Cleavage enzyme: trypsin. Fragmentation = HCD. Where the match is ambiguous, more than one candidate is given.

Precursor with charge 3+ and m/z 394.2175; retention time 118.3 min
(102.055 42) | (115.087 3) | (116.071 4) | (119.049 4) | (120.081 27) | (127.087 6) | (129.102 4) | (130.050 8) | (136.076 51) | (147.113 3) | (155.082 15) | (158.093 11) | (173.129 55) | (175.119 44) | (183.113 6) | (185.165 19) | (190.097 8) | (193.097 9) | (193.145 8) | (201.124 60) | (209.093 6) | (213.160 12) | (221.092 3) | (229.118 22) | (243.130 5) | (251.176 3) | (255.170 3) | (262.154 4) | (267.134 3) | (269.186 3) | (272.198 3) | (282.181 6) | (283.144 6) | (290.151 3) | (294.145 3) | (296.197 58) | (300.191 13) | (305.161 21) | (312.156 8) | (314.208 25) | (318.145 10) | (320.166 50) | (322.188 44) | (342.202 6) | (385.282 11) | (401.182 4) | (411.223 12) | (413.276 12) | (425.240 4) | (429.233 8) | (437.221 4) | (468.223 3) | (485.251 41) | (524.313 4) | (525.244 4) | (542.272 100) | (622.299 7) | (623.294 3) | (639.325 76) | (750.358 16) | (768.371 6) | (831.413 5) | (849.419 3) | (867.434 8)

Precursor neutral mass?
That works out to 1179.631 Da: (m/z − 1.00728) × 3.

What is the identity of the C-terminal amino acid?
Arginine, written R.

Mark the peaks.
* 102.055 = imm(E)
* 120.081 = imm(F)
* 127.087 = int. PG-CO
* 136.076 = imm(Y)
* 155.082 = int. PG
* 158.093 = y1-NH3
* 173.129 = a2
* 175.119 = y1
* 183.113 = b2-H2O
* 185.165 = int. IV-CO
* 193.097 = int. GY-CO
* 201.124 = b2
* 213.160 = int. IV
* 221.092 = int. GY
* 229.118 = int. VE
* 243.130 = y3²⁺
* 282.181 = int. SIV-H2O
* 296.197 = b3-H2O
* 300.191 = int. SIV
* 305.161 = y2-NH3
* 314.208 = b3
* 318.145 = int. PGY
* 320.166 = y5²⁺
* 322.188 = y2
* 342.202 = int. IVE
* 385.282 = a4
* 413.276 = b4
* 429.233 = int. SIVE
* 468.223 = y3-NH3
* 485.251 = y3
* 524.313 = b5-H2O
* 525.244 = y4-NH3
* 542.272 = y4
* 622.299 = y5-NH3
* 639.325 = y5
* 750.358 = y6-H2O
* 768.371 = y6
* 849.419 = y7-H2O
* 867.434 = y7

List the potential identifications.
{"ISIVEPGYFR": "very high, 99%"}

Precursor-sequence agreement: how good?
The mass error is +1.6 ppm, as the calculated m/z is 394.2169.

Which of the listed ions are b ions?
b2, b3 and b4.

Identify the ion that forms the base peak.
For m/z 542.272, the assignment is y4: the last 4 residues (GYFR), charge 1+.

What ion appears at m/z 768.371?
mz=768.371; ion=y6; description=the last 6 residues (EPGYFR), charge 1+